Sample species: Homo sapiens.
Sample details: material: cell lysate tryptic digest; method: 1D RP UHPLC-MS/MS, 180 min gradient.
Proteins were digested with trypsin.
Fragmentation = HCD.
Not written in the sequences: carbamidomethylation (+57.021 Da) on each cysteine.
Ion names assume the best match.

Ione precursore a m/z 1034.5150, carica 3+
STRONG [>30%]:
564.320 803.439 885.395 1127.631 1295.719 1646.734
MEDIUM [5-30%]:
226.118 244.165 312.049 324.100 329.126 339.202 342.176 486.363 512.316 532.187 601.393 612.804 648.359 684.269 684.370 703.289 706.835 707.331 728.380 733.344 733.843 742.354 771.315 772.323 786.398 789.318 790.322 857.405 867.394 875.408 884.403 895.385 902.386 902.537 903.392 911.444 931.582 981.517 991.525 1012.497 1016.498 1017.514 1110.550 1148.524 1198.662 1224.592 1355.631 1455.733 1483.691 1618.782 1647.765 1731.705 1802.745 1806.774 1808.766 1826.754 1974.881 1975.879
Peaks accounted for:
486.363 y4
601.393 y5 +D
803.439 y7 +SN(+0.98)
902.537 y8 +V
1127.631 y10 +PQ
564.320 y10 2+
1198.662 y11 +A
1295.719 y12 +P
648.359 y12 2+
1455.733 y13 +C
728.380 y13 2+
1618.782 y14 +Y
512.316 b4
684.370 b6 +GD
1110.550 b11
1224.592 b13 +GG
612.804 b13 2+
1355.631 b14 +M
706.835 b15 2+ +G
1483.691 b16 +A
742.354 b16 2+
1646.734 b17 +Y
1806.774 b18 +C
1974.881 b20 +PA
733.344 b16-H2O 2+
733.843 b16-NH3 2+
895.385 b18-NH3 2+
226.118 internal-PQ
324.100 internal-YC
329.126 internal-CPA
1975.879 b20 iso1
Match: RLLEGDGGPNTGGMGAYCPAPQVSN(+0.98)DLLLK
Match probability: 98%
PTMs: deamidation on N25 | Molecular formula: C132H213N37O45S2 | Monoisotopic mass: 3100.4958 Da | Intensity explained: 62% | Protein match: Trifunctional purine biosynthetic protein adenosine-3 (GART, P22102) | Taxon: Homo sapiens | Neutral mass: 3100.523 Da | Residues the ladder does not order: R1-E4, G5-D6, G7-T11, P21-Q22, S24-N25, L27-K30